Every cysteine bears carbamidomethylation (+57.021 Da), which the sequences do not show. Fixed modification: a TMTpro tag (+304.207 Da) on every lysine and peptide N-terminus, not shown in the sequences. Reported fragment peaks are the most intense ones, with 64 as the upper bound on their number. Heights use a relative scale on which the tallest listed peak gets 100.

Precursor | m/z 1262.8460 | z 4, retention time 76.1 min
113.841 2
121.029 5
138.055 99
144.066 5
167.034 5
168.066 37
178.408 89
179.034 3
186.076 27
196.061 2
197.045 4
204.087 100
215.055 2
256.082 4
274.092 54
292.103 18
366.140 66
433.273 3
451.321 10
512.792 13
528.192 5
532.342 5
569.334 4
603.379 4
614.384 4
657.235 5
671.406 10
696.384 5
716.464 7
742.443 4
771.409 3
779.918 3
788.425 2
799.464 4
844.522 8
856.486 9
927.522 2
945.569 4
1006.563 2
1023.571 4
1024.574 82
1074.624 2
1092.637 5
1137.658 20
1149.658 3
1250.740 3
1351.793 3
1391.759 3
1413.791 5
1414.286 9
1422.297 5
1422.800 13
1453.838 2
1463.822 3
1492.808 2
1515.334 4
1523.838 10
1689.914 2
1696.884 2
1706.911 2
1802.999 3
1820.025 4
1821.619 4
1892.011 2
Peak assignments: 138.055 HexNAc fragment, 144.066 HexNAc fragment, 168.066 HexNAc-2H2O, 186.076 HexNAc-H2O, 204.087 HexNAc, 274.092 NeuAc-H2O, 292.103 NeuAc, 366.140 HexHexNAc, 433.273 b1, 451.321 y1, 512.792 y8²⁺, 528.192 Hex2HexNAc, 532.342 b2, 569.334 y9²⁺, 603.379 b3, 614.384 y2, 657.235 HexHexNAcNeuAc, 671.406 y3, 716.464 b4, 742.443 y4, 799.464 y5, 844.522 b5, 856.486 y6, 927.522 y7, 945.569 b6, 1024.574 y8, 1074.624 b7-H2O, 1092.637 b7, 1137.658 y9, 1149.658 b8, 1250.740 y10, 1351.793 y11, 1391.759 b10, 1422.297 Y0²⁺, 1422.800 Y0²⁺ isotope, 1492.808 b11, 1523.838 Y1²⁺, 1689.914 b13-NH3, 1802.999 b14-NH3, 1820.025 b14
Candidates, best first: {"QVALQTFGN(+2204.77)QTTIIPAGGAGYK": 0.90}
Formula: C200[13C]14H345N35[15N]4O98
Backbone bonds with an ion: 20 of 21
Precursor neutral mass: 5047.355 Da

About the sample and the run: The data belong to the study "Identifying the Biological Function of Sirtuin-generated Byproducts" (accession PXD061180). Species sampled: Homo sapiens. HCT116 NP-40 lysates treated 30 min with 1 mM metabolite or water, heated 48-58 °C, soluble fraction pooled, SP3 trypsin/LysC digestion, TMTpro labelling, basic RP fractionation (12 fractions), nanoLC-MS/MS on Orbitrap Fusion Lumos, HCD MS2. Sample conditions: strain: HCT116; material: cell lysate; extract: soluble fraction after 48-58 °C heat gradient; multiplexed treatments: water control, O-acetyl-ADP-ribose, ADP-ribose, nicotinamide, NAD, AMP (1 mM each). Protein cleavage by trypsin. Measured on Orbitrap Fusion Lumos (HCD).